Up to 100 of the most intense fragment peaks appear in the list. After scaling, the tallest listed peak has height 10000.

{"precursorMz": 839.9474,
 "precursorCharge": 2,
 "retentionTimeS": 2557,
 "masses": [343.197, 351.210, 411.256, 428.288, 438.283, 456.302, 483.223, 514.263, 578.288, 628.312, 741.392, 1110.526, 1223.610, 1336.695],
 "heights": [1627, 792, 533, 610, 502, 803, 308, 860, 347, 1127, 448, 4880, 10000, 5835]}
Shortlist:
1. TQLLSEYGQVLWNK	60%
Measured neutral mass: 1677.880 Da
Peak labels: 1223.61 [y10], 1336.70 [y11], 343.20 [b3]

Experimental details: The sample derives from Arabidopsis thaliana. Conditions of this sample: strain: Col-0; time: 2.5 weeks growth; medium: soil, 16 hour photoperiod. Peptides were produced with trypsin as the protease. The data come from Q Exactive.